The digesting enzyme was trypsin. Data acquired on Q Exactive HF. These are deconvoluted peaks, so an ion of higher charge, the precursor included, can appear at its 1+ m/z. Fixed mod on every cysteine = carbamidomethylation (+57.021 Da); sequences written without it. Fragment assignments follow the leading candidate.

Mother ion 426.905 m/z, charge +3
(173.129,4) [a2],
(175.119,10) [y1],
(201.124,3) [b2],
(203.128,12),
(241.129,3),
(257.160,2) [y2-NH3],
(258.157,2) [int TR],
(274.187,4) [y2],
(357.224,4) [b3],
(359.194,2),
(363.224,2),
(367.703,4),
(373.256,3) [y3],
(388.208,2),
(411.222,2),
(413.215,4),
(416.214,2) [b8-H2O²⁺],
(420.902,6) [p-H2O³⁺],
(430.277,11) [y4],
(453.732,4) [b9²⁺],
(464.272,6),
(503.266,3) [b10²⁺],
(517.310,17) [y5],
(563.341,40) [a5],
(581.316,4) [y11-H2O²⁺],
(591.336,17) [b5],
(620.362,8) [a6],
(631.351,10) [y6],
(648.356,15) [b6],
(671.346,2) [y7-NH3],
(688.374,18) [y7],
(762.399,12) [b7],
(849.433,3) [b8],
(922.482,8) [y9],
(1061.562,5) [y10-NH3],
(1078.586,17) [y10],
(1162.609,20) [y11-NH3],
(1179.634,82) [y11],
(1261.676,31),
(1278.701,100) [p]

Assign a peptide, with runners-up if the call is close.
1. VTRPHGNSGVVR (confidence 99%)